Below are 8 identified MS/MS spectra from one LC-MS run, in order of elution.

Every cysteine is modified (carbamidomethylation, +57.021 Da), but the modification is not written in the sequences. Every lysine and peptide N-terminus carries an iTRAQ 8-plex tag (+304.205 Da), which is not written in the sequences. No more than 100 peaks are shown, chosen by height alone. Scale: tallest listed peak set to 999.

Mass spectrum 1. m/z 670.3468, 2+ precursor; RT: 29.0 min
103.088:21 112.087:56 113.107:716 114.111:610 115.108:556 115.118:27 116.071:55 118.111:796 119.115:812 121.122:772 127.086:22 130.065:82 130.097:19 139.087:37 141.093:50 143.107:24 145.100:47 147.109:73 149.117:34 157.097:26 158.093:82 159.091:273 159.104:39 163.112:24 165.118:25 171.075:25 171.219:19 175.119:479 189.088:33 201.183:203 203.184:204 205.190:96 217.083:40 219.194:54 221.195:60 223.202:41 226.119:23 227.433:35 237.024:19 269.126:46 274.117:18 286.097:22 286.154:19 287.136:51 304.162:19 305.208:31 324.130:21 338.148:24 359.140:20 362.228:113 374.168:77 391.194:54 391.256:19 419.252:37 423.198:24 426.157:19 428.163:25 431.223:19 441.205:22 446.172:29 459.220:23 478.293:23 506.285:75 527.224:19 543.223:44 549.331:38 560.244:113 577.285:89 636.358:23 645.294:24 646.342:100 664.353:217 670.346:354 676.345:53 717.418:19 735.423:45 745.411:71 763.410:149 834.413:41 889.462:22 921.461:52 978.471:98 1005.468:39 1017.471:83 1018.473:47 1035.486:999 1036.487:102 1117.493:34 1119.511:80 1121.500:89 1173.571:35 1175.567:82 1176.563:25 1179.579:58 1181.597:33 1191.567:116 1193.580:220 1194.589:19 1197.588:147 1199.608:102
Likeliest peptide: GGSASVWSER
Posterior probability: 0.99
Fragment ions:
y1	175.119
y2	304.162
y3	391.194
y4	577.285
y5	676.345
y7	834.413
y8	921.461
y9	978.471
b1	362.228
b2	419.252
b3	506.285
b5	664.353
b6	763.410
y1-NH3	158.093
y2-H2O	286.154
y2-NH3	287.136
y3-NH3	374.168
y4-NH3	560.244
b5-H2O	646.342
b6-H2O	745.411
a2	391.256
a3	478.293
a5	636.358
precursor²⁺	670.346
R-NH3 immonium	112.087
W immonium	159.091
reporter ion	113.107
reporter ion	114.111
reporter ion	115.108
reporter ion	115.118
reporter ion	118.111
reporter ion	119.115
reporter ion	121.122

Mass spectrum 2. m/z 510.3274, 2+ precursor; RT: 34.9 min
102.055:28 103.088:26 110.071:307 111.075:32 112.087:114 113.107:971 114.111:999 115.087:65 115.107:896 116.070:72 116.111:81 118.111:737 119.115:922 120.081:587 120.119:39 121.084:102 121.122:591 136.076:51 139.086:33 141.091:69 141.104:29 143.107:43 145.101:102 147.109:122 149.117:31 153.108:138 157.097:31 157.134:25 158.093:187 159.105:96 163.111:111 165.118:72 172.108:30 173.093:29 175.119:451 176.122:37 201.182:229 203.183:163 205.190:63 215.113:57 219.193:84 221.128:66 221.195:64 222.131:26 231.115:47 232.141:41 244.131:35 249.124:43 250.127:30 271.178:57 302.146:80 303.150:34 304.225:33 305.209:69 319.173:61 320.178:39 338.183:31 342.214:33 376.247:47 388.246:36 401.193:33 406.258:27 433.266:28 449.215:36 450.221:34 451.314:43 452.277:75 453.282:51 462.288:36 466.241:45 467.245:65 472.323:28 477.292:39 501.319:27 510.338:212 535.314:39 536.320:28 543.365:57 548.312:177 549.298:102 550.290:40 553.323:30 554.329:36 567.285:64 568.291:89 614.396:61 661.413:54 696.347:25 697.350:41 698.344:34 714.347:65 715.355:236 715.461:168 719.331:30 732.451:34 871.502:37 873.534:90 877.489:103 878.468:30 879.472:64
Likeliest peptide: TAALALR
Posterior probability: 0.95
Fragment ions:
y1	175.119
y4	472.323
y5	543.365
y6	614.396
b1	406.258
b2	477.292
b4	661.413
b5	732.451
y1-NH3	158.093
y2-NH3	271.178
y3-NH3	342.214
precursor-H2O²⁺	501.319
R-NH3 immonium	112.087
whole tag	305.209
reporter ion	113.107
reporter ion	114.111
reporter ion	115.107
reporter ion	116.111
reporter ion	118.111
reporter ion	119.115
reporter ion	120.119
reporter ion	121.122
y1 13C	176.122

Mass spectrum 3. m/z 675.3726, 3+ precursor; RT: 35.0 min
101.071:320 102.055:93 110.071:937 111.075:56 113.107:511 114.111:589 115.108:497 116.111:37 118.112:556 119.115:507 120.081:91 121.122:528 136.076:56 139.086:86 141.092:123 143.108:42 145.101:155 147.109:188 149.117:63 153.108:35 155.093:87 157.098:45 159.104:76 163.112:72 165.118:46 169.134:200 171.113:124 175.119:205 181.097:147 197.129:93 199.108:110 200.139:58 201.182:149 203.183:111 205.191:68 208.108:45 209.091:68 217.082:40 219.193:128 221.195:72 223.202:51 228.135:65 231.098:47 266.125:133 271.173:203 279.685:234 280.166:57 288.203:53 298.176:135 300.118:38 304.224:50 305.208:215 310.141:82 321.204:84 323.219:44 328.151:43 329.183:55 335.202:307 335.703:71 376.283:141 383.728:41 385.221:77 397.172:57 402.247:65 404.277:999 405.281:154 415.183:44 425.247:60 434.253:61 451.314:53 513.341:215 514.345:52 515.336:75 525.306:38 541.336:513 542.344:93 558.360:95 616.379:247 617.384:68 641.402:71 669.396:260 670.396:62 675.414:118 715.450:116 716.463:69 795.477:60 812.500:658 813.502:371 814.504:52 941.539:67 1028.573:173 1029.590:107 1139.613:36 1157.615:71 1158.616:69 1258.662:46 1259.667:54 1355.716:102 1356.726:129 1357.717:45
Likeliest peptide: VHQPTESEPVTINIR
Posterior probability: 0.99
Fragment ions:
y1	175.119
y2	288.203
y3	402.247
y4	515.336
y5	616.379
y6	715.450
y7	812.500
y8	941.539
y9	1028.573
y10	1157.615
y11	1258.662
y12	1355.716
b1	404.277
b2	541.336
b2²⁺	271.173
b3	669.396
b3²⁺	335.202
b4²⁺	383.728
b5²⁺	434.253
y3-NH3	385.221
y7-NH3	795.477
y10-H2O	1139.613
b5-H2O²⁺	425.247
a1	376.283
a2	513.341
a3	641.402
int. PV-CO	169.134
int. PT-CO	171.113
int. PT-H2O	181.097
int. PV	197.129
int. PT	199.108
int. IN-CO	200.139
int. ES	217.082
int. IN	228.135
int. TE	231.098
int. HQ	266.125
int. PVT-H2O	280.166
int. PVT	298.176
int. PTE-H2O	310.141
int. PTE	328.151
int. TIN	329.183
int. PTES	415.183
int. PVTIN	525.306
Q immonium	101.071
E immonium	102.055
H immonium	110.071
reporter ion	113.107
reporter ion	114.111
reporter ion	115.108
reporter ion	116.111
reporter ion	118.112
reporter ion	119.115
reporter ion	121.122
H immonium 13C	111.075
b3²⁺ 13C	335.703
b1 13C	405.281
a2 13C	514.345
b2 13C	542.344
y5 13C	617.384
b3 13C	670.396
y7 13C	813.502
y7 13C2	814.504
y10 13C	1158.616
y11 13C	1259.667
y12 13C	1356.726

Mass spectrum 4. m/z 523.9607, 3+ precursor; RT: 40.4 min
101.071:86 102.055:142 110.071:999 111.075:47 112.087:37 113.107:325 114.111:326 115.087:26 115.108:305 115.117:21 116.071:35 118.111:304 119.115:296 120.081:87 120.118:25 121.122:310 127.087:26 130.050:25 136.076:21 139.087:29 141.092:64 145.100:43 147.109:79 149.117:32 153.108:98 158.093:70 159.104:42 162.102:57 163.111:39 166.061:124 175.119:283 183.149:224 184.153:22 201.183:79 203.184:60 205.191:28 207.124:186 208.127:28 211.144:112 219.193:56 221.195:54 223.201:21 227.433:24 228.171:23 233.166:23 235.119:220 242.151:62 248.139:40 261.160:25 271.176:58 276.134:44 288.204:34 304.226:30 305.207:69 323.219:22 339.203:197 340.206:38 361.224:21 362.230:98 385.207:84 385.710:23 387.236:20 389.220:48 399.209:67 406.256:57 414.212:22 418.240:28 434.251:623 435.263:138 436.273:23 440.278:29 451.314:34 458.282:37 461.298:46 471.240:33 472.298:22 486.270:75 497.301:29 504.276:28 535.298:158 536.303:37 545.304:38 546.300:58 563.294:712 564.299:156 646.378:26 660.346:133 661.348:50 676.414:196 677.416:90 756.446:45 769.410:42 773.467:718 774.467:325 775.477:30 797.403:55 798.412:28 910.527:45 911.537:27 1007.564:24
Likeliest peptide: EEPHPLQFLR
Posterior probability: 0.99
Fragment ions:
y1	175.119
y2	288.204
y3	435.263
y5	676.414
y6	773.467
y6²⁺	387.236
y7	910.527
b1	434.251
b2	563.294
b3	660.346
b4	797.403
b4²⁺	399.209
b6	1007.564
b6²⁺	504.276
y1-NH3	158.093
y2-NH3	271.176
y3-NH3	418.240
y4-NH3	546.300
y6-NH3	756.446
a1	406.256
a2	535.298
a4	769.410
int. PL-CO	183.149
int. PH-CO	207.124
int. PL	211.144
int. FL-CO	233.166
int. PH	235.119
int. LQ	242.151
int. QF-CO	248.139
int. FL	261.160
int. QF	276.134
int. PLQ	339.203
int. LQF	389.220
int. PLQF	486.270
Q immonium	101.071
E immonium	102.055
H immonium	110.071
R-NH3 immonium	112.087
reporter ion	113.107
reporter ion	114.111
reporter ion	115.108
reporter ion	115.117
reporter ion	118.111
reporter ion	119.115
reporter ion	120.118
reporter ion	121.122
H immonium 13C	111.075
int. PL-CO 13C	184.153
int. PH-CO 13C	208.127
int. PLQ 13C	340.206
a2 13C	536.303
b2 13C	564.299
b3 13C	661.348
y5 13C	677.416
y6 13C	774.467
y6 13C2	775.477
b4 13C	798.412
y7 13C	911.537

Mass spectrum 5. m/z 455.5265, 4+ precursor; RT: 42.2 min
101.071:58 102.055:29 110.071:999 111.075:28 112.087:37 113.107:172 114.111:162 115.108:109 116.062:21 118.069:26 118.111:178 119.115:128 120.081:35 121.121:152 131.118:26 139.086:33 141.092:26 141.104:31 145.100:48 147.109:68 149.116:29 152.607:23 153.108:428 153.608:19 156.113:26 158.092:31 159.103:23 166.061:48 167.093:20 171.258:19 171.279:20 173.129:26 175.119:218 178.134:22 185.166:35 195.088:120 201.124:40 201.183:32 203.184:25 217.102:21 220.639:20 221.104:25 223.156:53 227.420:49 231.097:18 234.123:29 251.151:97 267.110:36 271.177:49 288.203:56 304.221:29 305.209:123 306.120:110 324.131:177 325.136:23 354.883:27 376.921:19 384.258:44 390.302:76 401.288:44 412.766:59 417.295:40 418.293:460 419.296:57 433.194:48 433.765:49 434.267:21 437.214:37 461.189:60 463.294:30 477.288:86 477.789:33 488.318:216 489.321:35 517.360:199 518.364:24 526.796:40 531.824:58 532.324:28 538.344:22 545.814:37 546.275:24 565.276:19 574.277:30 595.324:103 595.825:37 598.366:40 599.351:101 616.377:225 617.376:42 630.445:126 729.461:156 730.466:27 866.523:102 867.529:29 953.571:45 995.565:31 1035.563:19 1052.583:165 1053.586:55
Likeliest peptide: IVLHGEHLQSLLR
Posterior probability: 0.99
Fragment ions:
y1	175.119
y2	288.203
y3	401.288
y4	488.318
y5	616.377
y6	729.461
y7	866.523
y7²⁺	433.765
y8	995.565
y9	1052.583
y9²⁺	526.796
y10²⁺	595.324
b1	418.293
b2	517.360
b3	630.445
b4²⁺	384.258
b5²⁺	412.766
b6	953.571
b6²⁺	477.288
b7²⁺	545.814
y1-NH3	158.092
y2-NH3	271.177
y5-H2O	598.366
y5-NH3	599.351
y9-NH3	1035.563
a1	390.302
int. HG-CO	167.093
int. SL-CO	173.129
int. HG	195.088
int. SL	201.124
int. LH-CO	223.156
int. LH	251.151
int. EH	267.110
int. HGE-H2O	306.120
int. HGE	324.131
int. LHGE	437.214
int. HGEH	461.189
Q immonium	101.071
E immonium	102.055
H immonium	110.071
R-NH3 immonium	112.087
whole tag	305.209
reporter ion	113.107
reporter ion	114.111
reporter ion	115.108
reporter ion	118.111
reporter ion	119.115
reporter ion	121.121
H immonium 13C	111.075
int. HGE 13C	325.136
b1 13C	419.296
y7²⁺ 13C	434.267
b6²⁺ 13C	477.789
y4 13C	489.321
b2 13C	518.364
y10²⁺ 13C	595.825
y5 13C	617.376
y6 13C	730.466
y7 13C	867.529
y9 13C	1053.586

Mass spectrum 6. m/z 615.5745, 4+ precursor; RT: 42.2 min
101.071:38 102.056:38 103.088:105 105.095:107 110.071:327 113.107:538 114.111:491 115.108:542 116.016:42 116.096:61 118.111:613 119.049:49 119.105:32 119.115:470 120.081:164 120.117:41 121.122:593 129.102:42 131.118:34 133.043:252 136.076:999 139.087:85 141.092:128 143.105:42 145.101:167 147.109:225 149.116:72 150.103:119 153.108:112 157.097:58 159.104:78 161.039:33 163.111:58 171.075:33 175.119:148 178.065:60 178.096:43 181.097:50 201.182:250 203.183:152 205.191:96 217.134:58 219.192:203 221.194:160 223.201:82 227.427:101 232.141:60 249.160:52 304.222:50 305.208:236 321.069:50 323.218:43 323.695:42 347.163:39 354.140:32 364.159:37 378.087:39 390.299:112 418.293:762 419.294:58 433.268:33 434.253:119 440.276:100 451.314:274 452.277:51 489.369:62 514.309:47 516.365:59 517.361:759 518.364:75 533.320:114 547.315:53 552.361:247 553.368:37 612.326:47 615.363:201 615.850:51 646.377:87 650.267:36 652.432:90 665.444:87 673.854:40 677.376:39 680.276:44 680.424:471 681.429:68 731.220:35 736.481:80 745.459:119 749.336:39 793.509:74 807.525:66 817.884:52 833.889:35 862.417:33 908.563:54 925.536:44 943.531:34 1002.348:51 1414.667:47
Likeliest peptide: IVYICCGEDHTAALTK
Posterior probability: 0.99
Fragment ions:
y1	451.314
y2	552.361
y3	665.444
y4	736.481
y5	807.525
y6	908.563
y10²⁺	673.854
y12²⁺	833.889
b1	418.293
b2	517.361
b3	680.424
b4	793.509
b9	1414.667
y7-H2O²⁺	514.309
b11-H2O²⁺	817.884
a1	390.299
a2	489.369
a3	652.432
int. CC	321.069
int. DHT	354.140
int. CCG	378.087
E immonium	102.056
H immonium	110.071
C(cam) immonium	133.043
Y immonium	136.076
whole tag	305.208
reporter ion	113.107
reporter ion	114.111
reporter ion	115.108
reporter ion	118.111
reporter ion	119.105
reporter ion	119.115
reporter ion	120.117
reporter ion	121.122
b1 13C	419.294
b2 13C	518.364
y2 13C	553.368
b3 13C	681.429

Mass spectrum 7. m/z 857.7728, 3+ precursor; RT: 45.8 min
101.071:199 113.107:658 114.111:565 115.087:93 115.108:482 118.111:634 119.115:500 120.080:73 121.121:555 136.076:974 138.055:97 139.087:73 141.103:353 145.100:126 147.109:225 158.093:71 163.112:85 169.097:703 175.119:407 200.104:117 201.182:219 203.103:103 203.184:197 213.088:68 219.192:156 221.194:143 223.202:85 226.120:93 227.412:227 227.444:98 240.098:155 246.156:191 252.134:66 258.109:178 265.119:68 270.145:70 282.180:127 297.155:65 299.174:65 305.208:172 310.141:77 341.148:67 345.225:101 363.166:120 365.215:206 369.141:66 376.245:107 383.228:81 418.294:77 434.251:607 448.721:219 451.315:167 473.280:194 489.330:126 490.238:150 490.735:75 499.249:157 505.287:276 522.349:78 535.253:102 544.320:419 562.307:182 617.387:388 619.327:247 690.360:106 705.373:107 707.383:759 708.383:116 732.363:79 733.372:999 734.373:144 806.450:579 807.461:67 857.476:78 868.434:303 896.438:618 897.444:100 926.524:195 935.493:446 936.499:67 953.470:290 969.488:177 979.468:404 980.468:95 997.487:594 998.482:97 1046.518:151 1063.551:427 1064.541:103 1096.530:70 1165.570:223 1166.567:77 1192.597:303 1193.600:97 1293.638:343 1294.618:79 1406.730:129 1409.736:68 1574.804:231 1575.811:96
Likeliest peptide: EAGGNYTPALTEQEVYAQVAR
Posterior probability: 0.99
Fragment ions:
y1	175.119
y2	246.156
y3	345.225
y4	473.280
y5	544.320
y6	707.383
y7	806.450
y8	935.493
y9	1063.551
y10	1192.597
y11	1293.638
y12	1406.730
y14	1574.804
b1	434.251
b2	505.287
b3	562.307
b4	619.327
b5	733.372
b6	896.438
b7	997.487
b9	1165.570
y1-NH3	158.093
y6-NH3	690.360
y9-NH3	1046.518
b7-H2O	979.468
a7	969.488
int. PA-CO	141.103
int. PA	169.097
int. AQ	200.104
int. EQ-H2O	240.098
int. TPA-H2O	252.134
int. EQ	258.109
int. YT	265.119
int. TPA	270.145
int. PAL	282.180
int. YAQ	363.166
int. TPAL	383.228
Q immonium	101.071
Y immonium	136.076
reporter ion	113.107
reporter ion	114.111
reporter ion	115.108
reporter ion	118.111
reporter ion	119.115
reporter ion	121.121
y6 13C	708.383
b5 13C	734.373
y7 13C	807.461
b6 13C	897.444
y8 13C	936.499
b7-H2O 13C	980.468
b7 13C	998.482
b9 13C	1166.567
y10 13C	1193.600
y14 13C	1575.811

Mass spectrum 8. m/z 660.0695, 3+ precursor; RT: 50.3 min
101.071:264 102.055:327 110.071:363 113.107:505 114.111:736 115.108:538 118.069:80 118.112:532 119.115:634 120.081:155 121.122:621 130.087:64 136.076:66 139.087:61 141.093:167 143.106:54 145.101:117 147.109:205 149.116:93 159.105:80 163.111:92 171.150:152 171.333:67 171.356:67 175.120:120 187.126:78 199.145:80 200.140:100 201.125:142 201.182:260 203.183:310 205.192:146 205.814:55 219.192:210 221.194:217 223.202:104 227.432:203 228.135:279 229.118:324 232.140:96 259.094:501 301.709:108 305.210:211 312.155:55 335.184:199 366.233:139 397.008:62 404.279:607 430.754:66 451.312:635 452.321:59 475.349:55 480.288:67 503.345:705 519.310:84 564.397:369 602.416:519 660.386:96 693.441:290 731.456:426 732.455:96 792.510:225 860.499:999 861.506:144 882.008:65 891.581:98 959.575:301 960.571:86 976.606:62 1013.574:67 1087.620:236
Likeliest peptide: VVVEEVQVVELK
Posterior probability: 0.99
Fragment ions:
y1	451.312
y2	564.397
y3	693.441
y4	792.510
y5	891.581
b1	404.279
b2	503.345
b3	602.416
b4	731.456
b5	860.499
b6	959.575
b7	1087.620
a2	475.349
int. VQ-CO	200.140
int. VQ	228.135
int. VE	229.118
Q immonium	101.071
E immonium	102.055
whole tag	305.210
reporter ion	113.107
reporter ion	114.111
reporter ion	115.108
reporter ion	118.112
reporter ion	119.115
reporter ion	121.122
b4 13C	732.455
b5 13C	861.506
b6 13C	960.571

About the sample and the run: Material from Capra hircus was analysed. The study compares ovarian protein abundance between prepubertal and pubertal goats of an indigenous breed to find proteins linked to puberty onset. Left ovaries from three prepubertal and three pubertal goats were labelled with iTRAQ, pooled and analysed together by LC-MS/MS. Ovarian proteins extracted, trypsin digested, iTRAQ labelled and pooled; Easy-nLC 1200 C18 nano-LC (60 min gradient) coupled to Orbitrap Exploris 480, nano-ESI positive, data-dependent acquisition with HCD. Experimental condition: strain: Anhui white goat; material: ovary; itraq mix: prepubertal and pubertal ovaries. The digest was prepared with trypsin.